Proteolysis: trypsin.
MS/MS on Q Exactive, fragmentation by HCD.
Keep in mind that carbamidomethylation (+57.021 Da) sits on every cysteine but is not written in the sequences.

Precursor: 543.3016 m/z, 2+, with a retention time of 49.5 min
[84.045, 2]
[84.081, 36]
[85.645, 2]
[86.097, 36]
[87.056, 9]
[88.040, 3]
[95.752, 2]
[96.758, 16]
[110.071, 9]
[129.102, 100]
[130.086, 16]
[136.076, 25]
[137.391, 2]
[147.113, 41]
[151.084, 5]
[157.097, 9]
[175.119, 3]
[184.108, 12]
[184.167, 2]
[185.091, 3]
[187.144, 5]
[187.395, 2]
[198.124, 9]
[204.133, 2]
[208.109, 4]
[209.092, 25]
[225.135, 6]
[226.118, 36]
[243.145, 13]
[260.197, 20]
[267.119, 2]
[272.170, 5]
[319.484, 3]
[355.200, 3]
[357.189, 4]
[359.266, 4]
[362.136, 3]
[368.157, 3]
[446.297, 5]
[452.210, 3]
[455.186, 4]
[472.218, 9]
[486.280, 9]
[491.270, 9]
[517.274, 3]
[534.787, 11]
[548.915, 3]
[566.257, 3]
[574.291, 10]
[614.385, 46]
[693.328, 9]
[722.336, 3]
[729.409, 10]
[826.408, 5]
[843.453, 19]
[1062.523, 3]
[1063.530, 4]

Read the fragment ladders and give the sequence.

With m/z 543.3016 and charge 2+, the precursor has a neutral mass of 1084.589 Da.

Start at 19.018 (water plus a proton) and follow the y series from the C-terminus:
y1 147.113: +128.095 = K
y2 260.197: +113.084 = L/I
y3 359.266: +99.069 = V
y4 446.297: +87.031 = S
y6 614.385: +168.088 = a mass that would fit A + P
y7 729.409: +115.024 = D
y8 843.453: +114.044 = N
From the last y ion to the intact peptide (MH+): 242.14 = a mass that would fit E + L/I, or K + N

b ladder (N-terminus first), start = proton (1.007):
b2 243.145: +242.138 = a mass that would fit E + L/I, or K + N
b3 357.189: +114.044 = N
b4 472.218: +115.029 = D
b ion 826.408: +354.190 = a gap, left open
From the last b ion to the whole peptide (MH+ - H2O): 241.18 = a mass that would fit K + L/I

Result: [242.138]ND[168.088]SVLK, incomplete where a mass is shown. L is written for L/I.

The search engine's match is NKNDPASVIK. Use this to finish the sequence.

Gap 242.138 -> NK (242.138)
Gap 168.088 -> PA (168.090)
Total: 1084.588 Da calculated, 1084.589 Da from the precursor.

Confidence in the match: secure, 99%
Assigned peaks: Imm-K-17 at 84.08 | Imm-L/I at 86.10 | a1 at 87.06 | Imm-D at 88.04 | y1-18 at 129.10 | y1-17 at 130.09 | y1 at 147.11 | b2-18 at 225.14 | b2-17 at 226.12 | b2 at 243.15 | y2 at 260.20 | internal-PASV at 355.20 | b3 at 357.19 | y3 at 359.27 | y4 at 446.30 | b4-17 at 455.19 | b4 at 472.22 | y9^2 at 486.28 | prec-17^2 at 534.79 | y6 at 614.39 | y7 at 729.41 | b8 at 826.41 | y8 at 843.45